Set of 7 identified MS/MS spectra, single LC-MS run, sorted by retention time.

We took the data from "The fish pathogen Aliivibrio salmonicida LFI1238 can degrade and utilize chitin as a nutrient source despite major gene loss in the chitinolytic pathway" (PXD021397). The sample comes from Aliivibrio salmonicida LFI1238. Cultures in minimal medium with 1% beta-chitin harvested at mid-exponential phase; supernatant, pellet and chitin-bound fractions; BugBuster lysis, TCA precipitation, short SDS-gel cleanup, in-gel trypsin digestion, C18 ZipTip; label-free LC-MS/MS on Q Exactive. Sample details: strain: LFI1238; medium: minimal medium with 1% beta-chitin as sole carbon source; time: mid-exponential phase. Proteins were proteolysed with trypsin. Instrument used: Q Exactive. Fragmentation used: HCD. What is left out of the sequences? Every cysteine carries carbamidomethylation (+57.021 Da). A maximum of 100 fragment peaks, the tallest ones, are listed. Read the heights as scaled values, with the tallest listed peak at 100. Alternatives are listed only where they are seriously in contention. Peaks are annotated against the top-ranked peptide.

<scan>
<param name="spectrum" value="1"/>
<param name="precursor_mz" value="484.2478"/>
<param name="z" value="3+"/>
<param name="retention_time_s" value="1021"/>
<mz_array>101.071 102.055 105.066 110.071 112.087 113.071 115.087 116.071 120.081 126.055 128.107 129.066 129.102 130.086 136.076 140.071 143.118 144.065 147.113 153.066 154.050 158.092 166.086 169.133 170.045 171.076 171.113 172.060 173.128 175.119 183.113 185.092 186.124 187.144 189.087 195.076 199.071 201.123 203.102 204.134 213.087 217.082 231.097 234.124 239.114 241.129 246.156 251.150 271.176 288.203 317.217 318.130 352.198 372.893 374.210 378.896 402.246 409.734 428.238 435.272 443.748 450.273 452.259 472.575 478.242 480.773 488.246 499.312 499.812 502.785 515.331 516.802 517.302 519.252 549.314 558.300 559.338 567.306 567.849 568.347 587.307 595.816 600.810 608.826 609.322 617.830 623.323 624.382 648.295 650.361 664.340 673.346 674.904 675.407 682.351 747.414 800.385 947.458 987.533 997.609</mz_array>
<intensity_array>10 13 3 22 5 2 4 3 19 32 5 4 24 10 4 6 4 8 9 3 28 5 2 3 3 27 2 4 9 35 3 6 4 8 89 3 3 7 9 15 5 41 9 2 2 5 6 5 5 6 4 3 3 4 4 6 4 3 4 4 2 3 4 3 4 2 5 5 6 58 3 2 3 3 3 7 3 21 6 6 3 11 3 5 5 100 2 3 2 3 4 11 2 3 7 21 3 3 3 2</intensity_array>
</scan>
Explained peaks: y1 +R = 175.119 | y2 +I = 288.203 | y3 +F = 435.272 | y4 +N = 549.314 | y5 +T = 650.361 | y6 +P = 747.414 | y6 2+ = 374.210 | y7 2+ +R = 452.259 | y8 2+ +T = 502.785 | y9 2+ +E = 567.306 | y10 2+ +T = 617.830 | y11 2+ +E = 682.351 | b2 +SE = 217.082 | b3 +T = 318.130 | y1-NH3 = 158.092 | y2-NH3 = 271.176 | y7-NH3 2+ = 443.748 | y8-NH3 = 987.533 | y9-H2O 2+ = 558.300 | y10-H2O 2+ = 608.826 | y10-NH3 2+ = 609.322 | y11-H2O 2+ = 673.346 | b2-H2O = 199.071 | a2 = 189.087 | parent-H2O 3+ = 478.242 | int ET-CO = 203.102 | int ET-H2O = 213.087 | int ET = 231.097 | int TETR = 488.246 | Imm-E = 102.055 | Imm-R-NH3 = 112.087 | Imm-F = 120.081
Best candidate: SETETRPTNFIR - 99%
Molecular formula: C61H99N19O22
Cleavages seen: 11 of 11
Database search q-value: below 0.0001
Source protein: Glutamine--tRNA ligase (glnS, B6EHL7)
Organism: Aliivibrio salmonicida
Precursor neutral mass: 1449.722 Da
Order not shown by the fragments: none

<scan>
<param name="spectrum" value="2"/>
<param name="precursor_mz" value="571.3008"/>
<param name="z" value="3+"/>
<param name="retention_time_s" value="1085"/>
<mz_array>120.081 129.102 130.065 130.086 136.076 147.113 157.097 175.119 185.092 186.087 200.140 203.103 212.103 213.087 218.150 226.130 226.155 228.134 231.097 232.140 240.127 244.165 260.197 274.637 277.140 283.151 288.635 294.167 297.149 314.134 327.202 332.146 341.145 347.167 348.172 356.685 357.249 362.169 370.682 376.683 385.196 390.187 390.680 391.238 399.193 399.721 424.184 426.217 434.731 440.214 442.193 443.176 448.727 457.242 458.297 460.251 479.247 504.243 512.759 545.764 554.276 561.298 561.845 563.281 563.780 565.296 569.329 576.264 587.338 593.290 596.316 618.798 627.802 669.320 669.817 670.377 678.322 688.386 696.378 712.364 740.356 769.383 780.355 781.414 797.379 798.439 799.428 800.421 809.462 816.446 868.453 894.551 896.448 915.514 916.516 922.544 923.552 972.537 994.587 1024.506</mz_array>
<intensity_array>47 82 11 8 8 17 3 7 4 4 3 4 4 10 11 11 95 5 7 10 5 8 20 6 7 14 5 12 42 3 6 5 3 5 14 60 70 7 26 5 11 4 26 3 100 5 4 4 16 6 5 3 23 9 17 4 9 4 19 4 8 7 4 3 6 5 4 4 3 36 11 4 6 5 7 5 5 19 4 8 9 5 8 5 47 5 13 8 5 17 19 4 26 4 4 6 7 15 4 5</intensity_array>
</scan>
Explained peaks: y2 +KI = 260.197 | y3 +P = 357.249 | y4 +T = 458.297 | y5 +E = 587.338 | y6 +T = 688.386 | y7 +Q = 816.446 | y8 +V = 915.514 | y9 +G = 972.537 | b2 +HR = 294.167 | b4 +GQ = 479.247 | b4 2+ = 240.127 | b5 +N = 593.290 | b5 2+ = 297.149 | b6 +F = 740.356 | b6 2+ = 370.682 | b7 +G = 797.379 | b7 2+ = 399.193 | b8 +V = 896.448 | b8 2+ = 448.727 | b9 +Q = 1024.506 | b9 2+ = 512.759 | b10 2+ +T = 563.281 | b11 2+ +E = 627.802 | b12 2+ +T = 678.322 | y5-H2O = 569.329 | y6-H2O = 670.377 | y7-H2O = 798.439 | y7-H2O 2+ = 399.721 | b2-NH3 = 277.140 | b5-NH3 = 576.264 | b5-NH3 2+ = 288.635 | b6-NH3 2+ = 362.169 | b7-NH3 = 780.355 | b7-H2O 2+ = 390.187 | b7-NH3 2+ = 390.680 | b8-NH3 2+ = 440.214 | b9-NH3 2+ = 504.243 | b10-H2O 2+ = 554.276 | b11-H2O 2+ = 618.798 | b12-H2O 2+ = 669.320 | b12-NH3 2+ = 669.817 | a6 = 712.364 | a7 = 769.383 | a8 = 868.453 | parent-H2O 3+ = 565.296 | int GV-CO = 129.102 | int GV = 157.097 | int GQ = 186.087 | int VQ-CO = 200.140 | int TE-CO = 203.103 | int TE-H2O = 213.087 | int PK = 226.155 | int VQ = 228.134 | int TE = 231.097 | int TET-H2O = 314.134 | int TPK = 327.202 | int TET = 332.146 | Imm-F = 120.081 | y8 isotope = 916.516
Best candidate: HRGQNFGVQTETPKI - 99%
Molecular formula: C74H118N24O23
Cleavages seen: 11 of 14
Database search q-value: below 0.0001
Source protein: Chorismate synthase (aroC, B6EII3)
Organism: Aliivibrio salmonicida
Precursor neutral mass: 1710.881 Da
Order not shown by the fragments: H1-R2, G3-Q4, K14-I15

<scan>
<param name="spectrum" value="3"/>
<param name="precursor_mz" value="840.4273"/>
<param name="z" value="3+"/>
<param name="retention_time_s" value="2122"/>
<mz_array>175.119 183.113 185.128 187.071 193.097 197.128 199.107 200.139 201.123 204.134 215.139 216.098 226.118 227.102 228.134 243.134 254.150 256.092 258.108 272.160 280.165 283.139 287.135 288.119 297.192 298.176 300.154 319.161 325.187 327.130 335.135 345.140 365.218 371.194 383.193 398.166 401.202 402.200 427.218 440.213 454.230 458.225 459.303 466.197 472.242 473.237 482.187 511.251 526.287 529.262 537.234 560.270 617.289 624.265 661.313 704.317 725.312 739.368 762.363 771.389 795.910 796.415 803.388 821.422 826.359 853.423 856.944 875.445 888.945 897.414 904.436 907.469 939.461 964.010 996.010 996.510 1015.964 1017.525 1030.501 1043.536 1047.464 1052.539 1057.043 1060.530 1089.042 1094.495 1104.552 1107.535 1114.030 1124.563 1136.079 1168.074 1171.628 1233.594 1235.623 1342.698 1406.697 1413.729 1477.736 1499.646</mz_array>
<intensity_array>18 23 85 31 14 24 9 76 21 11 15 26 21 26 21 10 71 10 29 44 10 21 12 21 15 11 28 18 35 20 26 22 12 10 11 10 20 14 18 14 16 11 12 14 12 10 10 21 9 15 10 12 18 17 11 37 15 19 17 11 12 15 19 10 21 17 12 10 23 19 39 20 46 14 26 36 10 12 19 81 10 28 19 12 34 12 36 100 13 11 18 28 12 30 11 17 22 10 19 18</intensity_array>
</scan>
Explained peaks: y3 +GDK = 319.161 | y4 +M(+15.99) = 466.197 | y5 +A = 537.234 | y6 +S = 624.265 | y7 +T = 725.312 | y8 +T = 826.359 | y11 +PAL = 1107.535 | y12 +K = 1235.623 | y14 +GN = 1406.697 | y15 +A = 1477.736 | y15 2+ = 739.368 | y16 2+ +L = 795.910 | y17 2+ +D = 853.423 | y18 2+ +A = 888.945 | y20 2+ +LT = 996.010 | y21 2+ +E = 1060.530 | y22 2+ +G = 1089.042 | y23 2+ +A = 1124.563 | y24 2+ +S = 1168.074 | b2 +AL = 185.128 | b3 +S = 272.160 | b6 +AGE = 529.262 | y4-CH4SO = 402.200 | y5-CH4SO = 473.237 | y6-CH4SO = 560.270 | y7-CH4SO = 661.313 | y8-CH4SO = 762.363 | y9-CH4SO = 875.445 | y11-CH4SO = 1043.536 | y12-CH4SO = 1171.628 | y14-CH4SO = 1342.698 | y15-CH4SO = 1413.729 | y17-CH4SO 2+ = 821.422 | y18-CH4SO 2+ = 856.944 | y20-CH4SO 2+ = 964.010 | y22-CH4SO 2+ = 1057.043 | y24-CH4SO 2+ = 1136.079 | b3-H2O = 254.150 | b4-H2O = 325.187 | b6-H2O = 511.251 | b9-H2O = 796.415 | int SAG = 216.098 | int AGE = 258.108 | int TAD = 288.119 | int KPA = 297.192 | int GEL = 300.154 | int SAGE = 345.140 | int AGEL = 371.194 | int GELT = 401.202 | y20 2+ isotope = 996.510
Best candidate: ALSAGELTADLAGNKPALTTSAM(+15.99)GDK - 99%
Molecular formula: C105H179N29O40S
Cleavages seen: 18 of 25
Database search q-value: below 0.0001
Source protein: 3-isopropylmalate dehydrogenase (leuB, B6ELJ9)
Organism: Aliivibrio salmonicida
Precursor neutral mass: 2518.260 Da
Order not shown by the fragments: A1-L2, L7-T8, G13-N14, P16-L18, G24-K26

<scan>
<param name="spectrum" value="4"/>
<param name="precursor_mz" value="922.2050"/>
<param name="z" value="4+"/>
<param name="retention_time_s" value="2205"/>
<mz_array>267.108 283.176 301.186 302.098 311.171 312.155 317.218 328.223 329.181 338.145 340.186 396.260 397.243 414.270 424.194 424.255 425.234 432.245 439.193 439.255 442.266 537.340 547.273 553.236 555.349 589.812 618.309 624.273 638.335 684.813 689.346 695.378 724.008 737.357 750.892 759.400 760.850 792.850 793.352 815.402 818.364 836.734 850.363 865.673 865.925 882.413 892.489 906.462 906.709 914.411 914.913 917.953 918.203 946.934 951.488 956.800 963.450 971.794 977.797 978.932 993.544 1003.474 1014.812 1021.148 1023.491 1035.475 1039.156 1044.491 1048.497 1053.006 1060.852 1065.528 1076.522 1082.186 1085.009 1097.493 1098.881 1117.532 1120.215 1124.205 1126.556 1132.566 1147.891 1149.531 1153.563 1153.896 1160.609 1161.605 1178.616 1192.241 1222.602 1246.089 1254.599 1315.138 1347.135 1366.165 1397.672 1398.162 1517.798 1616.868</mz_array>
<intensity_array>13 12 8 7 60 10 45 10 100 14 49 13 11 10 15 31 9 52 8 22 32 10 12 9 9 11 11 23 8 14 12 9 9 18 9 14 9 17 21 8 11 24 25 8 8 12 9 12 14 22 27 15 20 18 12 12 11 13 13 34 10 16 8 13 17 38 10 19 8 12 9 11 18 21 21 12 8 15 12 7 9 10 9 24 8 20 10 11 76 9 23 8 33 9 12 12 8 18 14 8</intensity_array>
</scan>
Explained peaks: y3 +AVK = 317.218 | y4 +D = 432.245 | y5 +D = 547.273 | y6 +A = 618.309 | y7 +A = 689.346 | y10 +NFM(+15.99) = 1097.493 | y12 2+ +RD = 684.813 | y14 2+ +TD = 792.850 | y15 2+ +D = 850.363 | y16 2+ +K = 914.411 | y17 2+ +E = 978.932 | y18 2+ +I = 1035.475 | y19 2+ +V = 1085.009 | y20 2+ +E = 1149.531 | y22 2+ +PL = 1254.599 | y22 3+ = 836.734 | y24 2+ +GQ = 1347.135 | y25 2+ +T = 1397.672 | y26 3+ +H = 977.797 | y28 3+ +AE = 1044.491 | y29 3+ +L = 1082.186 | y31 3+ +TL = 1153.563 | b3 +LNT = 329.181 | b4 +L = 442.266 | b5 +L = 555.349 | b8 +AEH = 892.489 | b9 +T = 993.544 | b11 +GQ = 1178.616 | b11 2+ = 589.812 | b12 2+ +P = 638.335 | b14 +LE = 1517.798 | b14 2+ = 759.400 | b15 +V = 1616.868 | y8-H2O = 818.364 | y14-CH4SO 2+ = 760.850 | y16-CH4SO 2+ = 882.413 | y17-CH4SO 2+ = 946.934 | y18-CH4SO 2+ = 1003.474 | y19-CH4SO 2+ = 1053.006 | y20-CH4SO 2+ = 1117.532 | y22-CH4SO 2+ = 1222.602 | y22-NH3 2+ = 1246.089 | y24-CH4SO 2+ = 1315.138 | b3-H2O = 311.171 | b3-NH3 = 312.155 | b4-H2O = 424.255 | b4-NH3 = 425.234 | b5-H2O = 537.340 | b11-H2O = 1160.609 | b14-NH3 2+ = 750.892 | a3 = 301.186 | a4 = 414.270 | parent-NH3 4+ = 917.953 | int EH = 267.108 | int ADD = 302.098 | int TLL = 328.223 | int AEH = 338.145 | int PLE = 340.186 | int HTGQ = 424.194 | int AEHT = 439.193 | int PLEV = 439.255 | y14 2+ isotope = 793.352 | y16 2+ isotope = 914.913 | parent-NH3 4+ isotope = 918.203 | y31 3+ isotope = 1153.896 | b11-H2O isotope = 1161.605 | y25 2+ isotope = 1398.162
Best candidate: LNTLLAEHTGQPLEVIEKDTDRDNFM(+15.99)AADDAVK - 99%
Molecular formula: C157H253N43O57S
Cleavages seen: 23 of 32
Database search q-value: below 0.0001
Source protein: ATP-dependent Clp protease proteolytic subunit (clpP, B6EHK3)
Organism: Aliivibrio salmonicida
Precursor neutral mass: 3684.791 Da
Order not shown by the fragments: L1-N2, A6-E7, G10-Q11, T20-D21, R22-D23, N24-M26, A31-K33

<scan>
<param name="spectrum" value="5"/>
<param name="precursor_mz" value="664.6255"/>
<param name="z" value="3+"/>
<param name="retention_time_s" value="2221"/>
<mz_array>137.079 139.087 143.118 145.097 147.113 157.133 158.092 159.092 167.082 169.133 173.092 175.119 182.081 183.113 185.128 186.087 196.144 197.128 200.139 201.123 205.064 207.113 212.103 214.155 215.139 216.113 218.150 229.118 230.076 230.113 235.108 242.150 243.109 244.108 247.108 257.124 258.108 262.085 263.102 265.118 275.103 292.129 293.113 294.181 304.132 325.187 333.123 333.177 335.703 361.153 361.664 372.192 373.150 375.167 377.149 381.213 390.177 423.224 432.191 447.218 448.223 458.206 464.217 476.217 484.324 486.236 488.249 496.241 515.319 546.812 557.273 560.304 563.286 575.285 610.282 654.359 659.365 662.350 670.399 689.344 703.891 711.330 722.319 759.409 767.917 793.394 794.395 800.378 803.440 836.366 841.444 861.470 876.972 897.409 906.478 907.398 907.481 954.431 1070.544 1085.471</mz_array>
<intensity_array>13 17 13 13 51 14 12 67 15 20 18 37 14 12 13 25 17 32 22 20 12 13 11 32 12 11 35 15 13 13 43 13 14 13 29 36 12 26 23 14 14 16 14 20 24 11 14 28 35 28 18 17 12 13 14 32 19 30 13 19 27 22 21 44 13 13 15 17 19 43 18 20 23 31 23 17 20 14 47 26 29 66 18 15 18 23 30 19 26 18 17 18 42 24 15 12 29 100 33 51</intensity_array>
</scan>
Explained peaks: y1 +K = 147.113 | y2 +F = 294.181 | y3 +S = 381.213 | y4 +D = 496.241 | y5 +N = 610.282 | y6 +T = 711.330 | y7 +W = 897.409 | y8 +G = 954.431 | y9 +M = 1085.471 | b2 +AT = 173.092 | b4 +M(+15.99)G = 377.149 | b5 +V = 476.217 | b6 +V = 575.285 | b7 +M(+15.99) = 722.319 | b8 +N = 836.366 | b9 +A = 907.398 | b5-H2O = 458.206 | b6-H2O = 557.273 | a2 = 145.097 | a3 = 292.129 | a5 = 448.223 | int M(+15.99)GV = 304.132 | int M(+15.99)NA = 333.123 | int VM(+15.99)N = 361.153 | int VM(+15.99)NA = 432.191 | Imm-W = 159.092
Best candidate: ATM(+15.99)GVVM(+15.99)NAMGWTNDSFK - 98%
Molecular formula: C84H130N22O28S3
Cleavages seen: 15 of 17
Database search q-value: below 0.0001
Source protein: Exported protein (VSAL_I0356, B6EL36)
Organism: Aliivibrio salmonicida
Precursor neutral mass: 1990.855 Da
Order not shown by the fragments: A1-T2, M3-G4

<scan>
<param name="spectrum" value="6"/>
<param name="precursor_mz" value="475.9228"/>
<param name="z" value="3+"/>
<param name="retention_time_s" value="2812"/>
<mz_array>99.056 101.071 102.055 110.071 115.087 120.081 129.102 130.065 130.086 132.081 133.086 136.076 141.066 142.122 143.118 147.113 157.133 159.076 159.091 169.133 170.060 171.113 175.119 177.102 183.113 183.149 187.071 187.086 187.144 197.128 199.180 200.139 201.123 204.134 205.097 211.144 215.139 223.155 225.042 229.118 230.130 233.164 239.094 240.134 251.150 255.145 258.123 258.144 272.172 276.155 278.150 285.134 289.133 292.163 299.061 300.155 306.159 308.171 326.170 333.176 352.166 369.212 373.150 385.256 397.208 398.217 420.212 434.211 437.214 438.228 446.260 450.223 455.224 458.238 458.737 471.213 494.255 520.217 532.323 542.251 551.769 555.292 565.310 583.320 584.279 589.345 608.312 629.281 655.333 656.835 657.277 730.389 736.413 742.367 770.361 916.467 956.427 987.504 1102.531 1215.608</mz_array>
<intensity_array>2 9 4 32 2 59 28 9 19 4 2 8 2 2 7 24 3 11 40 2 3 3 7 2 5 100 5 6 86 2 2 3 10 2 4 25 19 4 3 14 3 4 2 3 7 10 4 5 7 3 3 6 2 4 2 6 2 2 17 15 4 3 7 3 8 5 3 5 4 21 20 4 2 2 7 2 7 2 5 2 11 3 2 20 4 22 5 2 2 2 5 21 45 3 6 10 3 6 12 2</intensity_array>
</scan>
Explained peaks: y1 +K = 147.113 | y2 +E = 276.155 | y3 +G = 333.176 | y4 +L = 446.260 | y5 +H = 583.320 | y5 2+ = 292.163 | y6 +F = 730.389 | y7 +W = 916.467 | y7 2+ = 458.737 | y8 +A = 987.504 | y8 2+ = 494.255 | y9 +D = 1102.531 | y9 2+ = 551.769 | y10 +I = 1215.608 | y10 2+ = 608.312 | y11 2+ +P = 656.835 | y11 3+ = 438.228 | b2 +LP = 211.144 | y1-H2O = 129.102 | y1-NH3 = 130.086 | y2-H2O = 258.144 | y5-H2O = 565.310 | y7-NH3 2+ = 450.223 | a2 = 183.149 | int LG-CO = 143.118 | int DA-CO = 159.076 | int LG = 171.113 | int DA = 187.071 | int ID-CO = 201.123 | int HL-CO = 223.155 | int ID = 229.118 | int AW-CO = 230.130 | int HL = 251.150 | int AW = 258.123 | int FH = 285.134 | int IDA = 300.155 | int HLG = 308.171 | int PID = 326.170 | int DAW = 373.150 | int PIDA = 397.208 | int FHL = 398.217 | int HLGE = 437.214 | int WFH = 471.213 | int DAWF = 520.217 | int AWFH = 542.251 | Imm-E = 102.055 | Imm-H = 110.071 | Imm-F = 120.081 | Imm-W = 159.091
Best candidate: LPIDAWFHLGEK - 99%
Molecular formula: C69H100N16O17
Cleavages seen: 11 of 11
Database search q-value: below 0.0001
Source protein: N-acetyl-D-glucosamine kinase (nagK, B6EKQ4)
Organism: Aliivibrio salmonicida
Precursor neutral mass: 1424.747 Da
Order not shown by the fragments: none
Probable co-eluting peptide: TLFGFLPR/2 at m/z 475.78, with y1 = 175.119 | b2 = 215.139 | y2 = 272.172 | y3 = 385.256 | y4 = 532.323 | y5 = 589.345 | y6 = 736.413

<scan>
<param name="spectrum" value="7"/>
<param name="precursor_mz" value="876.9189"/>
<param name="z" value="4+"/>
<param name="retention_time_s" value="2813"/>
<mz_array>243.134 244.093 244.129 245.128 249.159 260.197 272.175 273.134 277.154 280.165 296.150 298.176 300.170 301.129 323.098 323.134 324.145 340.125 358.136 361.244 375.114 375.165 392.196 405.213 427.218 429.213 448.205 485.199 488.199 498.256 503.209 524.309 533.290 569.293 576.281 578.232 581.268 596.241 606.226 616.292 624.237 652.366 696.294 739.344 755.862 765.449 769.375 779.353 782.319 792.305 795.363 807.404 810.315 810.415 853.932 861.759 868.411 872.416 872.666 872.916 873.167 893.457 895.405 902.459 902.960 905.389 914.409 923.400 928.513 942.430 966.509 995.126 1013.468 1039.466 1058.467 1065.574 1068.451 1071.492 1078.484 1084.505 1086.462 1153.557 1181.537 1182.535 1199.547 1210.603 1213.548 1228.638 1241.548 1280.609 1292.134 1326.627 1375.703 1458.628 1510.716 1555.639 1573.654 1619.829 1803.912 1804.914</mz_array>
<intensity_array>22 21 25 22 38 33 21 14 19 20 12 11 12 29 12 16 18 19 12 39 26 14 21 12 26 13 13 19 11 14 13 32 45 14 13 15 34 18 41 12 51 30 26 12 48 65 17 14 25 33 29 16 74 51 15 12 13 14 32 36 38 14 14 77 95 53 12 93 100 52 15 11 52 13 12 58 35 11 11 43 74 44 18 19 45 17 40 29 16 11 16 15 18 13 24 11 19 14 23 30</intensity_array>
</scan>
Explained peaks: y2 +LK = 260.197 | y3 +T = 361.244 | y4 +Y = 524.309 | y5 +Q = 652.366 | y6 +I = 765.449 | y7 +Y = 928.513 | y8 +H = 1065.574 | y8 2+ = 533.290 | y9 +Y = 1228.638 | y10 +F = 1375.703 | y12 +PF = 1619.829 | y12 2+ = 810.415 | y13 2+ +S = 853.932 | y14 +P = 1803.912 | y14 2+ = 902.459 | y15 2+ +K = 966.509 | y19 2+ = 1153.557 | y19 3+ = 769.375 | b2 +EN = 244.093 | b3 +N = 358.136 | b5 +EH = 624.237 | b6 +W = 810.315 | b7 +I = 923.400 | b8 +Y = 1086.462 | b9 +I = 1199.547 | b12 +GSD = 1458.628 | b13 +D = 1573.654 | y14-H2O 2+ = 893.457 | b3-H2O = 340.125 | b5-H2O = 606.226 | b6-H2O = 792.305 | b7-H2O = 905.389 | b8-H2O = 1068.451 | b9-H2O = 1181.537 | b13-H2O = 1555.639 | a5 = 596.241 | a6 = 782.319 | a7 = 895.405 | a8 = 1058.467 | parent-H2O 4+ = 872.416 | parent-NH3 4+ = 872.666 | int DK = 244.129 | int PF = 245.128 | int IY-CO = 249.159 | int WI-CO = 272.175 | int YH-CO = 273.134 | int IY = 277.154 | int HW-CO = 296.150 | int WI = 300.170 | int YH = 301.129 | int HW = 324.145 | int GSDD = 375.114 | int PFF = 392.196 | int YIQ = 405.213 | int PSPF = 429.213 | int PSPFF = 576.281 | int PSPFFY = 739.344 | parent-NH3 4+ isotope = 872.916 | parent-NH3 4+ 2nd isotope = 873.167 | y14 2+ isotope = 902.960 | b9-H2O isotope = 1182.535 | y14 isotope = 1804.914
Best candidate: ENNEHWIYIGSDDKPSPFFYHYIQYTLK - 99%
Molecular formula: C166H226N38O47
Cleavages seen: 21 of 27
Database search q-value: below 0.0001
Source protein: Exported protein, putative phage protein (VSAL_I1922, B6EGM7)
Organism: Aliivibrio salmonicida
Precursor neutral mass: 3503.646 Da
Order not shown by the fragments: E1-N2, E4-H5, G10-D12, P17-F18, L27-K28